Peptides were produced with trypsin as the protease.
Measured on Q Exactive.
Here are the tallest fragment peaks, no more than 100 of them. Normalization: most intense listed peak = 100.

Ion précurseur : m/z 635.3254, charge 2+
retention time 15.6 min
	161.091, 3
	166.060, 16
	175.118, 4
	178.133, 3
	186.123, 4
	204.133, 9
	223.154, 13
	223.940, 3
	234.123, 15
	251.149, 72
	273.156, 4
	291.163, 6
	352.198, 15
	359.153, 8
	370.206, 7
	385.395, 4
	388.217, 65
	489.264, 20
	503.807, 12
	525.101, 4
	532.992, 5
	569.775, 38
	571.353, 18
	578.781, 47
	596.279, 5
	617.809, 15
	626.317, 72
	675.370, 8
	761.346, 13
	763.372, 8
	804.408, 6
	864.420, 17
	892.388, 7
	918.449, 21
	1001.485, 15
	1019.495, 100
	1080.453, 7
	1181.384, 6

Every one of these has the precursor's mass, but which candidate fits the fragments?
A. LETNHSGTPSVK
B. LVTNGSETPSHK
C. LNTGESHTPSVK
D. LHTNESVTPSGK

D
Matches among the b and y ions: 2 for A, 1 for B, 1 for C and 11 for D.

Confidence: very high
Interpreted peaks:
- y2, 204.133
- y3, 291.163
- y4, 388.217
- y5, 489.264
- y7, 675.370
- y8, 804.408
- y9, 918.449
- y10, 1019.495
- y11^2, 578.781
- b2, 251.149
- b3, 352.198
- y2-18, 186.123
- y3-18, 273.156
- y4-18, 370.206
- y10-18, 1001.485
- y11-18^2, 569.775
- b7-18, 763.372
- b8-18, 864.420
- a2, 223.154
- prec-18^2, 626.317